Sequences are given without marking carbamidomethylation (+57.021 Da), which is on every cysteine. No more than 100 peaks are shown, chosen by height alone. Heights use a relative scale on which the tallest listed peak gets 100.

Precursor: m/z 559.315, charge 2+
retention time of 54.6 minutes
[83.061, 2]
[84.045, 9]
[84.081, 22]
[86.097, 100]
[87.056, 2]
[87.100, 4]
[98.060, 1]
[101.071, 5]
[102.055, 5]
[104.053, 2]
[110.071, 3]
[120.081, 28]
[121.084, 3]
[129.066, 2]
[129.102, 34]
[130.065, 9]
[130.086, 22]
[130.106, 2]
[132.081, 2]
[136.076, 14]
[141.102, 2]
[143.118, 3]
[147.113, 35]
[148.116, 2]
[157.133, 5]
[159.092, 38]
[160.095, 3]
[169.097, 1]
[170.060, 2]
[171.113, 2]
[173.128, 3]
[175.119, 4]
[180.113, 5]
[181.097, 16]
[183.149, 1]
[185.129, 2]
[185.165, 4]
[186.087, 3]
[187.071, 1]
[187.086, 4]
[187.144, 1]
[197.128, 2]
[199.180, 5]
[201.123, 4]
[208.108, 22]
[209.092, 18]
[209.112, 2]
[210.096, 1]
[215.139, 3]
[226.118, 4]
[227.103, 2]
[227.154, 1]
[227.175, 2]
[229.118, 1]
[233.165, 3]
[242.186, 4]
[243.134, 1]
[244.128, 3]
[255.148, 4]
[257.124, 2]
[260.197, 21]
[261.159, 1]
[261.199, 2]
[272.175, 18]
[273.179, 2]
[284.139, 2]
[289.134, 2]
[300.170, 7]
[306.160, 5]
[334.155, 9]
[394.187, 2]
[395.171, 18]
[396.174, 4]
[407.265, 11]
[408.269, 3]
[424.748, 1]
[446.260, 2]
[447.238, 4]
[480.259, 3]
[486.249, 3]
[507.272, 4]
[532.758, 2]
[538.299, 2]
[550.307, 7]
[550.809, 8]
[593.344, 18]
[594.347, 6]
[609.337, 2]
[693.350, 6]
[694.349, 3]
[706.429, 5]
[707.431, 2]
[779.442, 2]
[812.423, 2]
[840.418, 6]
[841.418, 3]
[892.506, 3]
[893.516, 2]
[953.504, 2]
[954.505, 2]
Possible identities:
- QPWIWFLK [high]
Calculated mass: 1116.6120 Da | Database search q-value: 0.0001 | From protein: DUF3549 domain-containing protein (VSAL_I0711, B6EGW9) | Protein's organism: Aliivibrio salmonicida | Precursor neutral mass: 1116.615 Da
Peak identities:
86.097,imm(L/I)
159.092,imm(W)
147.113,y1
129.102,y1-H2O
120.081,imm(F)
84.081,imm(K-NH3)
130.086,y1-NH3
208.108,b2-H2O
260.197,y2
272.175,int. WI-CO
209.092,b2-NH3
593.344,y4
395.171,b3-NH3
407.265,y3
84.045,imm(Q-NH3)
334.155,int. WF
550.809,prec-H2O++ M+1
300.170,int. WI
550.307,prec-H2O++
594.347,y4 M+1
840.418,b6-H2O
693.350,b5-H2O
101.071,a1
706.429,y5
306.160,int. WF-CO
226.118,b2
87.100,imm(L/I) M+1
396.174,b3-NH3 M+1
507.272,b4-H2O
447.238,int. IWF
242.186,y2-H2O
233.165,int. FL-CO
841.418,b6-H2O M+1
892.506,y6
160.095,imm(W) M+1
694.349,b5-H2O M+1
408.269,y3 M+1
121.084,imm(F) M+1
486.249,int. WIW
707.431,y5 M+1
261.199,y2 M+1
273.179,int. WI-CO M+1
130.106,y1-H2O M+1
953.504,b7-H2O
148.116,y1 M+1
893.516,y6 M+1
209.112,b2-H2O M+1
394.187,b3-H2O
284.139,int. PW
954.505,b7-H2O M+1
210.096,b2-NH3 M+1
261.159,int. FL

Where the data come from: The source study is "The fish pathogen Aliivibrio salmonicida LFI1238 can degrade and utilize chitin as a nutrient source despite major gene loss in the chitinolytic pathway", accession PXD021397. Source species: Aliivibrio salmonicida LFI1238. Recorded for this sample: strain: LFI1238; medium: minimal medium with 1% beta-chitin as sole carbon source; time: mid-exponential phase. Digested with trypsin. Instrument used: Q Exactive. Fragmentation used: HCD.